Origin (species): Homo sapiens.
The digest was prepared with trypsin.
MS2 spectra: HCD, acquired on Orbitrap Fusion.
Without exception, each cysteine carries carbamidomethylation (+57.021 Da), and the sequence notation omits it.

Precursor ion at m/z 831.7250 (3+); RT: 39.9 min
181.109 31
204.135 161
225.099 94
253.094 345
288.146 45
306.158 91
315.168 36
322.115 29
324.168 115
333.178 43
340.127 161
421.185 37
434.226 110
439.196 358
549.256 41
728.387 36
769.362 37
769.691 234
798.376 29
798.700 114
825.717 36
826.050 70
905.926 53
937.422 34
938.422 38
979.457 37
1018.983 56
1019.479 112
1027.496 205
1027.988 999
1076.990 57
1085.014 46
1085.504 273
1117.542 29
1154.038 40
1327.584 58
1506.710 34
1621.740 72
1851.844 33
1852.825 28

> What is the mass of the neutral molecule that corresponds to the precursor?
That works out to 2492.153 Da: (m/z − 1.00728) × 3.

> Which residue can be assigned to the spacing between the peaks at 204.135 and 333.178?
The residue matching the gap of 129.043 is glutamate (E), residue mass 129.043.

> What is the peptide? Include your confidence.
VSHDPFAQQRPYENFQN[Deamidated]TEGK
Assignment confidence: 95%

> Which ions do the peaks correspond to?
204.135 -> y2; 225.099 -> SH internal; 253.094 -> HD internal; 306.158 -> b3-H2O; 315.168 -> y3-H2O; 322.115 -> SHD-H2O internal; 324.168 -> b3; 333.178 -> y3; 340.127 -> SHD internal; 421.185 -> b4-H2O; 434.226 -> y4; 439.196 -> b4; 549.256 -> y5; 728.387 -> PFAQQR internal; 769.362 -> b13-H2O^2; 769.691 -> y19^3; 798.700 -> y20^3; 825.717 -> precursor-H2O^3; 826.050 -> precursor-NH3^3; 905.926 -> y15^2; 938.422 -> y8; 979.457 -> y16^2; 1018.983 -> y17-H2O^2; 1019.479 -> y17-NH3^2; 1027.988 -> y17^2; 1076.990 -> y18-NH3^2; 1085.504 -> y18^2; 1154.038 -> y19^2; 1327.584 -> y11